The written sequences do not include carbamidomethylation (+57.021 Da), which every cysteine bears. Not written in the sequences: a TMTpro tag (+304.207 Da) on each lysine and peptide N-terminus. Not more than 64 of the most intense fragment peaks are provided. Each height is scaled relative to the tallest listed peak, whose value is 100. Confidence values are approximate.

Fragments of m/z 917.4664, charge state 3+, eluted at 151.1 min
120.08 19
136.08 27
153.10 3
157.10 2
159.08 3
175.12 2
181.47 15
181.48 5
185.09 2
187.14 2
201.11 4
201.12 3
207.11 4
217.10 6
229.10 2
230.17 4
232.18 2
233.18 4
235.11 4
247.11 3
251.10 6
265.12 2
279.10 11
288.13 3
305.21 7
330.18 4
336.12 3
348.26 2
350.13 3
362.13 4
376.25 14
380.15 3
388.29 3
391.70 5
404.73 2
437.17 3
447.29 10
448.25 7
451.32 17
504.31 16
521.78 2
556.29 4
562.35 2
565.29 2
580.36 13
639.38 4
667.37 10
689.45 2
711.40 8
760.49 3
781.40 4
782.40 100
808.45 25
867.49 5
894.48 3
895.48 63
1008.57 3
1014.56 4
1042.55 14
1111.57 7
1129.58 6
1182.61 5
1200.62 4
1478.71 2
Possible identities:
1. AAGYDLFSAYDYTISPMEK | 0.99
Modifications: only the fixed ones
Formula: C114[13C]14H190N22[15N]4O38S
Calculated mass: 2749.3806 Da
Error: -1.2 ppm
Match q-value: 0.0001
Species: Mus musculus
Stretches of unproven order: Y10-D11, Y12-T13
Matched peaks: 782.40: b5; 895.48: b6; 136.08: imm(Y); 808.45: y4; 120.08: imm(F); 451.32: y1; 504.31: b3; 1042.55: b7; 376.25: b1; 580.36: y2; 279.10: YD internal; 667.37: b4; 447.29: b2; 711.40: y3; 305.21: cleaved tag; 1111.57: b8-18; 448.25: y5^2; 1129.58: b8; 251.10: YD-28 internal; 217.10: FS-18 internal; 1182.61: b9-18; 867.49: a6; 1014.56: a7; 201.11: PM-28 internal; 362.13: DYT-18 internal; 235.11: FS internal; 207.11: FS-28 internal; 639.38: a4; 1200.62: b9; 201.12: IS internal; 159.08: SA internal; 437.17: SAYD internal; 336.12: GYD internal; 350.13: AYD internal; 1008.57: y6; 247.11: YT-18 internal; 380.15: DYT internal; 1478.71: b11; 404.73: y4^2; 562.35: y2-18; 265.12: YT internal; 348.26: a1; 229.10: PM internal; 157.10: SP-28 internal; 185.09: SP internal

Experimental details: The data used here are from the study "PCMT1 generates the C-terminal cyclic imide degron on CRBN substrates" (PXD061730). The study's record names Homo sapiens and Mus musculus. Digestion: trypsin. Setup: Orbitrap Eclipse, HCD.